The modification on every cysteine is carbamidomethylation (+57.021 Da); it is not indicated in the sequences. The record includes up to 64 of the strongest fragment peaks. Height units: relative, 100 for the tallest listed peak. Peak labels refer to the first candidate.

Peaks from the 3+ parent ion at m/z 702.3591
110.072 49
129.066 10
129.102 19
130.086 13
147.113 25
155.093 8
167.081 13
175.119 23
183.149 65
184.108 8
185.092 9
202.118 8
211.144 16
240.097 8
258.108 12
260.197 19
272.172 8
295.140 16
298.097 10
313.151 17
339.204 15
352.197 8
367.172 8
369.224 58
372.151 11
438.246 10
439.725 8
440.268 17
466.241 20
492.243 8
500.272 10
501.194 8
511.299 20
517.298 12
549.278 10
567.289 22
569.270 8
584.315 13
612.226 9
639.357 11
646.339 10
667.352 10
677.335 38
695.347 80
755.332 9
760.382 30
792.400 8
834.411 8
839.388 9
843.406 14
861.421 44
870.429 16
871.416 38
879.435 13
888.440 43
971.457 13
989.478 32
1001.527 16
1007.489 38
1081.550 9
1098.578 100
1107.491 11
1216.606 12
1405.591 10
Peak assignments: 147.11 -> y1; 260.20 -> y2; 517.30 -> y4; 646.34 -> y5; 760.38 -> y6; 888.44 -> y7; 1001.53 -> y8; 1098.58 -> y9; 129.07 -> b2; 466.24 -> b5; 567.29 -> b6; 695.35 -> b7; 792.40 -> b8; 879.44 -> b9; 1007.49 -> b10; 129.10 -> y1-H2O; 130.09 -> y1-NH3; 500.27 -> y4-NH3; 870.43 -> y7-H2O; 871.42 -> y7-NH3; 1081.55 -> y9-NH3; 549.28 -> b6-H2O; 677.34 -> b7-H2O; 861.42 -> b9-H2O; 989.48 -> b10-H2O; 438.25 -> a5; 667.35 -> a7; 167.08 -> int. PS-H2O; 183.15 -> int. PI-CO; 185.09 -> int. PS; 211.14 -> int. PI; 240.10 -> int. EQ-H2O; 258.11 -> int. EQ; 295.14 -> int. QPS-H2O; 313.15 -> int. QPS; 339.20 -> int. QPI; 352.20 -> int. LHT; 367.17 -> int. HTQ; 372.15 -> int. QNE; 501.19 -> int. NEQE; 110.07 -> imm. H
Hits: {"AGSLHTQPSQPIQNEQELK": "99%"}
Chemical formula: C89H145N27O32; Monoisotopic mass: 2104.0549 Da; Mass error: +0.3 ppm; Explained intensity: 76%; Backbone bonds with an ion: 14 of 18; Order not shown by the fragments: A1-G2, S3-H5, Q16-E17

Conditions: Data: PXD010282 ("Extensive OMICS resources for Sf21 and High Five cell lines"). Organisms in this study: Spodoptera frugiperda and Trichoplusia ni. Experimental condition: strain: Sf21; material: cells; extract: tryptic peptides, high pH reversed-phase prefractionated; method: MaxQuant Andromeda peak list, HCD FTMS. Digestion was done with trypsin. Fragment peaks have been charge-reduced to 1+ wherever their charge could be determined.